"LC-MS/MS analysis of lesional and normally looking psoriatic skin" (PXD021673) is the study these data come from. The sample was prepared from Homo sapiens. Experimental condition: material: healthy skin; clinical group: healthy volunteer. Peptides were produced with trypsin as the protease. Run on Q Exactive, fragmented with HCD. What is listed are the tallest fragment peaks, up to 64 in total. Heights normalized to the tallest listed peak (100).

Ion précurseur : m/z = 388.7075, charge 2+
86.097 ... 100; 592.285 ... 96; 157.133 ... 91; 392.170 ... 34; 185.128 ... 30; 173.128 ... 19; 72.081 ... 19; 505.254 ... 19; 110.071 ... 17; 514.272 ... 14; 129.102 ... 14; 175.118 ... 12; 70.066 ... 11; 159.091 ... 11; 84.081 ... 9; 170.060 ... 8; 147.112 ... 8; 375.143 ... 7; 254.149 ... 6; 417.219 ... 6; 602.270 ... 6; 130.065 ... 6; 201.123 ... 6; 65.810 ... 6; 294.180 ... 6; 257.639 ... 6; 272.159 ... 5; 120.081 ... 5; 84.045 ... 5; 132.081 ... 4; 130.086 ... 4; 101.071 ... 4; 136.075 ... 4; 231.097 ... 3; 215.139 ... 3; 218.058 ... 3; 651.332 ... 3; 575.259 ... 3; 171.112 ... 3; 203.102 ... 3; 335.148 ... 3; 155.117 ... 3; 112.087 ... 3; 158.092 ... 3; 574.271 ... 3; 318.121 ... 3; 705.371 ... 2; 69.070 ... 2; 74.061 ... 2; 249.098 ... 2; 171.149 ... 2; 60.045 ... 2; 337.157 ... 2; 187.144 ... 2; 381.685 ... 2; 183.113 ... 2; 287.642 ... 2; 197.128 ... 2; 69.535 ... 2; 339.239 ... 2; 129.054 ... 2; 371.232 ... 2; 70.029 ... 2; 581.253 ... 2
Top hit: ALSLGC[+57.0215]R - 99%
Mods: carbamidomethylation on C6 | Elemental formula: C31H57N11O10S | Precursor mass error: -0.8 ppm | Explained intensity: 68% | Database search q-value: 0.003 | From protein: Fatty acid synthase (FASN, P49327) | Location: 1688-1694 | Species: Homo sapiens | Cleavage: one end was not made by the enzyme | Order not shown by the fragments: none
Matched peaks:
60.045: imm(S)
86.097: imm(L/I)
112.087: imm(R-NH3)
157.133: a2
158.092: y1-NH3
171.112: internal LG
173.128: internal LS-CO
175.118: y1
183.113: internal LS-H2O
185.128: b2
201.123: internal LS
218.058: internal GC[+57.0215]
254.149: b3-H2O
272.159: b3
287.642: y5-H2O 2+
318.121: y2-NH3
335.148: y2
375.143: y3-NH3
392.170: y3
505.254: y4
574.271: y5-H2O
575.259: y5-NH3
592.285: y5
705.371: y6